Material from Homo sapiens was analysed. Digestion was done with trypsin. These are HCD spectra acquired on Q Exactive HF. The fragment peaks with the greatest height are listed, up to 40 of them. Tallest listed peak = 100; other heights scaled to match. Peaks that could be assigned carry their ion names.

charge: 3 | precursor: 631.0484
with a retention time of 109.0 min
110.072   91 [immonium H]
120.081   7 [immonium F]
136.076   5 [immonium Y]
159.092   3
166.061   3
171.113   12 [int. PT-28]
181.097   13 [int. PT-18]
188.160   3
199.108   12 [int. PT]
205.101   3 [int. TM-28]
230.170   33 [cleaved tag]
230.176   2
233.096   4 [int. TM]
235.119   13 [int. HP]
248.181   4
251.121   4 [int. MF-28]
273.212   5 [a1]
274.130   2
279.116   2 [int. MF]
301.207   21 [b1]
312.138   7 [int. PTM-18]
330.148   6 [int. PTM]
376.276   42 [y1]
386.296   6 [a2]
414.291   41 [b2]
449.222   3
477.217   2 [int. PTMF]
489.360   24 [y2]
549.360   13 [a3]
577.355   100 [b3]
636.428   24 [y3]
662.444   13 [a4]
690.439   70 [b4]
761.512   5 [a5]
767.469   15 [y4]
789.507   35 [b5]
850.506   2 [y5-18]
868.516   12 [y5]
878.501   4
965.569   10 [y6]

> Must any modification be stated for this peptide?
Yes. Present: a TMT 6/10/11-plex tag on the N-terminus and a TMT 6/10/11-plex tag on K12.

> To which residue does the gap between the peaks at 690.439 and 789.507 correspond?
The residue mass of valine (V) is 99.068, which matches the gap of 99.068.

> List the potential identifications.
[+229.1629]-ALYIVHPTMFIK[+229.1629] (99%)

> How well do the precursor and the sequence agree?
m/z (calc) = 631.0475; error = +1.4 ppm.

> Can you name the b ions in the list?
b1, b2, b3, b4 and b5.

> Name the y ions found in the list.
y1, y2, y3, y4, y5 and y6.

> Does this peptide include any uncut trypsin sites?
Zero.